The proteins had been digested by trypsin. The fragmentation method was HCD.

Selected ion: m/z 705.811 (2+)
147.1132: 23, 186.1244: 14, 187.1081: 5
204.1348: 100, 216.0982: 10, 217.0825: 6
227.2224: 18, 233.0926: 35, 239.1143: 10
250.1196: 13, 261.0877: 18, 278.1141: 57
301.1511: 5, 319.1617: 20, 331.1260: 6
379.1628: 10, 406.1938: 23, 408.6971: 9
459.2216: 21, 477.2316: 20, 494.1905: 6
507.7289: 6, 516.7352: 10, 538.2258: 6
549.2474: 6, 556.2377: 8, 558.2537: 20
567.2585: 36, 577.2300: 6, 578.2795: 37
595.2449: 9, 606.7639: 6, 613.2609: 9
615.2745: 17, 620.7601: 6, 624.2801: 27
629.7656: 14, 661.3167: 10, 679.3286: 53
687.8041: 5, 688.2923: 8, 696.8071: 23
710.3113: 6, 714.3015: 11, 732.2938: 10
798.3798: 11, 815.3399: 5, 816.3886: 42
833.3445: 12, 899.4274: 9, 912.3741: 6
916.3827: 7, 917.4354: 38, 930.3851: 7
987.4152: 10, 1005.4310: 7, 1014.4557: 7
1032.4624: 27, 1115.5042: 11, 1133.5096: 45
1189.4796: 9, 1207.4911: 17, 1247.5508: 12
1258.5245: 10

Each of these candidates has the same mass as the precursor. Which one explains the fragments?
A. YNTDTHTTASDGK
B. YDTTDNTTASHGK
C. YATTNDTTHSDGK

Candidate A. Series b and y, matched ions: 24 for A, 6 for B and 9 for C.

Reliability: 99%
Interpreted peaks: y1 147.1132, y2-H2O 186.1244, y2-NH3 187.1081, y2 204.1348, int. NT 216.0982, int. TD 217.0825, int. TH 239.1143, a2 250.1196, b2-NH3 261.0877, b2 278.1141, y3-H2O 301.1511, y3 319.1617, int. NTD 331.1260, b3 379.1628, y4 406.1938, y8++ 408.6971, y9++ 459.2216, y5 477.2316, b4 494.1905, y10-H2O++ 507.7289, y10++ 516.7352, b10-NH3++ 538.2258, y11-H2O++ 558.2537, y11++ 567.2585, b5-H2O 577.2300, y6 578.2795, y12-H2O++ 615.2745, y12++ 624.2801, y7-H2O 661.3167, y7 679.3286, prec-H2O++ 696.8071, b6 732.2938, y8-H2O 798.3798, b7-H2O 815.3399, y8 816.3886, b7 833.3445, y9-H2O 899.4274, b8-H2O 916.3827, y9 917.4354, b9-H2O 987.4152, b9 1005.4310, y10-H2O 1014.4557, y10 1032.4624, y11-H2O 1115.5042, y11 1133.5096, b11-H2O 1189.4796, b11 1207.4911, y12 1247.5508